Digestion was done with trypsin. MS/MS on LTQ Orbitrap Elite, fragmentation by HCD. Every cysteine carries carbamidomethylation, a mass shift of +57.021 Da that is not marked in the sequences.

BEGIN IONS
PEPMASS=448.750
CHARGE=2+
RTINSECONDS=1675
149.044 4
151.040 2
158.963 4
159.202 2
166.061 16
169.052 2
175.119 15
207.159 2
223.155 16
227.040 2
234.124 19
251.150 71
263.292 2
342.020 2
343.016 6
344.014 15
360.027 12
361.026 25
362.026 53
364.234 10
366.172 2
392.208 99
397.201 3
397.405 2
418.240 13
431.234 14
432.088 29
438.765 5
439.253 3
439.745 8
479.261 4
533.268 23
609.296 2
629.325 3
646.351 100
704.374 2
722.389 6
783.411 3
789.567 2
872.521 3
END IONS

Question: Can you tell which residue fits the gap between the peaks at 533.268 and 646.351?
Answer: Spacing 113.083 -> leucine or isoleucine (L/I), residue mass 113.084.

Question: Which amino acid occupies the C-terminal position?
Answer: Arginine, symbol R.

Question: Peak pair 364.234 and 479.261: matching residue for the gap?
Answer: Gap of 115.027 observed, consistent with residue mass 115.027 for aspartate (D).

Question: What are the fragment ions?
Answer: 175.119 y1 +R, 418.240 y3 +KD, 533.268 y4 +D, 646.351 y5 +L, 783.411 y6 +H, 392.208 y6++, 251.150 b2 +LH, 364.234 b3 +L, 479.261 b4 +D, 722.389 b6 +KD, 629.325 y5-NH3, 704.374 b6-H2O, 223.155 a2, 439.745 prec-H2O++

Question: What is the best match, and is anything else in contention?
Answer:
* LHLDKDR	0.99